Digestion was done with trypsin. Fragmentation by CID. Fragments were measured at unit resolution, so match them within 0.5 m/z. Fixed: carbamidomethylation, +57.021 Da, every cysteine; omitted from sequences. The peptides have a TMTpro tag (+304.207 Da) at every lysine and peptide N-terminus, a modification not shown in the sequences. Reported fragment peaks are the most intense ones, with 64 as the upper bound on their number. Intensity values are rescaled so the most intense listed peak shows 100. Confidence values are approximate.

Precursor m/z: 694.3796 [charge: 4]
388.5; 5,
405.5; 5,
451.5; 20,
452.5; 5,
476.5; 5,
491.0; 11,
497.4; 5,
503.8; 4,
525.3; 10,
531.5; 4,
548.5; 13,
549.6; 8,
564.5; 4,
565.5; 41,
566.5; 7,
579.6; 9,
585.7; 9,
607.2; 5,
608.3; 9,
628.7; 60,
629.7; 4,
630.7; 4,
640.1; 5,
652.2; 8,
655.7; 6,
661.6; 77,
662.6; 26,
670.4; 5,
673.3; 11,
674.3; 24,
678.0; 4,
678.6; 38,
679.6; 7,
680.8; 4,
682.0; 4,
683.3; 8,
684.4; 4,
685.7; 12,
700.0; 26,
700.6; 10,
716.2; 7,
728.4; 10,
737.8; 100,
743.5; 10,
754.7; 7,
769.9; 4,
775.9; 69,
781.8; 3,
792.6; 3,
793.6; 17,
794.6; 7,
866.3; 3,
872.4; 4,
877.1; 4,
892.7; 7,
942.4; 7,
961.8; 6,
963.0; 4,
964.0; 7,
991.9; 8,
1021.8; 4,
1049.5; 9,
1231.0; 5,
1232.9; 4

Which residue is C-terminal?
Lysine (K)

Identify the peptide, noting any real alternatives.
AGDKPHM(ox)QTYEVDLNK
Confidence in the match: almost certain, 99%

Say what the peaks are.
737.8: b14^3, 661.6: b12^3, 628.7: b11^3, 565.5: y2, 678.6: y3, 700.0: b13^3, 451.5: y1, 793.6: y4, 548.5: b3 or y2-17, 491.0: b4^2, 743.5: y13^3, 585.7: b10^3, 1049.5: b13^2, 608.3: b6^2, 991.9: b12^2, 566.5: y2 13C, 794.6: y4 13C, 892.7: y5, 679.6: y3 13C, 452.5: y1 13C, 405.5: a2, 1021.8: y6